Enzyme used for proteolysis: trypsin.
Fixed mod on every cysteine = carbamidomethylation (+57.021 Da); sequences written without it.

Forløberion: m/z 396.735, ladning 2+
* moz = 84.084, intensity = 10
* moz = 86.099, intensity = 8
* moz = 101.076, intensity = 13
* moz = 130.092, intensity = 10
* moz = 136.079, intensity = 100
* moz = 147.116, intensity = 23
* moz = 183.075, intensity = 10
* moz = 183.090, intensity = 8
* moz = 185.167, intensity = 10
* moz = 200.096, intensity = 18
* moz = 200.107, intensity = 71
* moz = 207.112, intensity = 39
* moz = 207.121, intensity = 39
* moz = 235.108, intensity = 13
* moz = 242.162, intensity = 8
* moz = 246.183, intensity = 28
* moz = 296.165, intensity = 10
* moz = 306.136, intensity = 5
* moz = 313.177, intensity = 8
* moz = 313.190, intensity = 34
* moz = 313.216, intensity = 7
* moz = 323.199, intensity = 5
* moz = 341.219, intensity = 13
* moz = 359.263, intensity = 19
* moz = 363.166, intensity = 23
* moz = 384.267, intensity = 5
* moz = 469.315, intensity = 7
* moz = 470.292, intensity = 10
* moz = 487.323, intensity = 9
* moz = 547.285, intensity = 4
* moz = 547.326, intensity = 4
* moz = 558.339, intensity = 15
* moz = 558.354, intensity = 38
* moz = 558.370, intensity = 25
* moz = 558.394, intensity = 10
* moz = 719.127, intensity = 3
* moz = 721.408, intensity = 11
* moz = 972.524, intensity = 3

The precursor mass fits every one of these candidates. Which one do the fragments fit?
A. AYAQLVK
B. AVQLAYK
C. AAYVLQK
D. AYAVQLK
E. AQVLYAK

A, AYAQLVK.

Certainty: 98%
Peak assignments: 246.183 = y2, 359.263 = y3, 487.323 = y4, 558.354 = y5, 235.108 = b2, 547.285 = b5, 469.315 = y4-H2O, 470.292 = y4-NH3, 207.112 = a2, 341.219 = internal-QLV, 363.166 = internal-YAQ, 86.099 = imm L/I, 136.079 = imm Y